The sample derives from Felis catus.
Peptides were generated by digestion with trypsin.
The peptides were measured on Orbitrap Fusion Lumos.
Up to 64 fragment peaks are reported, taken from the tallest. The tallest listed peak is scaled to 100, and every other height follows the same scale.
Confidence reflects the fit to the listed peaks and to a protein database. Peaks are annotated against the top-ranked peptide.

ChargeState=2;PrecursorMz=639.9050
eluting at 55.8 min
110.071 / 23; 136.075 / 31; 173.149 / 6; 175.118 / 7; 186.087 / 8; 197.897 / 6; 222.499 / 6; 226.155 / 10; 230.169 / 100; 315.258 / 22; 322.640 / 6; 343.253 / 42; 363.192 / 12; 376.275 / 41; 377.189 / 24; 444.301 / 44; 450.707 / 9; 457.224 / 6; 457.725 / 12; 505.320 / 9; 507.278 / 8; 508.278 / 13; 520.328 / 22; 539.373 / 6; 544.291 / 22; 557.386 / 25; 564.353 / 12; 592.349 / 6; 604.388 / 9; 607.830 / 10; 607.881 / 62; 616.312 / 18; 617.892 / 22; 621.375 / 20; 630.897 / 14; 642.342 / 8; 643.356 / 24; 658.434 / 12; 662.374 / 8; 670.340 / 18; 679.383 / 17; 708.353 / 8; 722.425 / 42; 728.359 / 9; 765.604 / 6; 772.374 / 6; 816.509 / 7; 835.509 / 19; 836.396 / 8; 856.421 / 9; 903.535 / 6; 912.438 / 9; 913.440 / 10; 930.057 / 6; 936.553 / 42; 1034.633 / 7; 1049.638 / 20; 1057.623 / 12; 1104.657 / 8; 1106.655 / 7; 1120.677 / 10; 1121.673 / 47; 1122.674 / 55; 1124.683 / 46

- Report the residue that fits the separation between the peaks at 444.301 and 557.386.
  The match is leucine or isoleucine (L/I): gap 113.085, residue mass 113.084.

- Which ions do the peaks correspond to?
  whole tag (230.169) | a1 (315.258) | b1 (343.253) | y1 (376.275) | b2 (444.301) | y3 (520.328) | b3-H2O (539.373) | b3 (557.386) | y4 (621.375) | precursor-H2O^2+ (630.897) | b4 (658.434) | y5 (722.425) | b6 (816.509) | y6 (835.509) | b7 (903.535) | y7 (936.553)

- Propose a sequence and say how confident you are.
  - (tmt)-LTITTGSK(tmt) (high)

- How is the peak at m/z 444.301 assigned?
  That peak, m/z 444.301, is b2: the first 2 residues (LT), charge 1+.

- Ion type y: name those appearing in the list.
  y1, y3, y4, y5, y6 and y7.